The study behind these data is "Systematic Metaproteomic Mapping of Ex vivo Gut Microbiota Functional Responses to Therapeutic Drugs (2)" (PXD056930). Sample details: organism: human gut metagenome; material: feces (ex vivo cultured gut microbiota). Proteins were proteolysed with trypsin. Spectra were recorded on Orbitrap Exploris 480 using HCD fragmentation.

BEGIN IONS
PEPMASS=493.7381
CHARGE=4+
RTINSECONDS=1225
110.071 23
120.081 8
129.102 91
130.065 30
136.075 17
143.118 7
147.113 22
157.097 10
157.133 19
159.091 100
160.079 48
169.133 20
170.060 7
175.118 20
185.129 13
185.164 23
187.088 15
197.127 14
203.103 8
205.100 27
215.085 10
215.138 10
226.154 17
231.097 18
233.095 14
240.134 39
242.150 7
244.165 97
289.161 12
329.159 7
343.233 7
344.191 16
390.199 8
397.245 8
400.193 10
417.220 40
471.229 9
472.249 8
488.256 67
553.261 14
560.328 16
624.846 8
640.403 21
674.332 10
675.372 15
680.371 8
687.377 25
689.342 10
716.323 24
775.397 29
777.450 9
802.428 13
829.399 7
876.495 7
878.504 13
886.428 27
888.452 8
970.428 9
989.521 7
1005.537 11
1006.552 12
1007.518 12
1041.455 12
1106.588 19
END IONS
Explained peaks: 175.118 [y1], 289.161 [y2], 417.220 [y3], 488.256 [y4], 674.332 [y5], 400.193 [y3-NH3], 471.229 [y4-NH3], 329.159 [y5-NH3++], 240.134 [b2-H2O], 110.071 [immonium H], 136.075 [immonium Y], 159.091 [immonium W]
Shortlist:
1) EKPVAYGHSEEAWAQNR [very likely, 90%]
Mods: none | Mass error: -0.1 ppm | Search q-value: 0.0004 | Precursor neutral mass: 1970.923 Da
Probably co-isolated: VGIYYNEK [z=2] - 147.113 [y1], 157.097 [b2], 390.199 [y3], 553.261 [y4], 716.323 [y5], 886.428 [y7]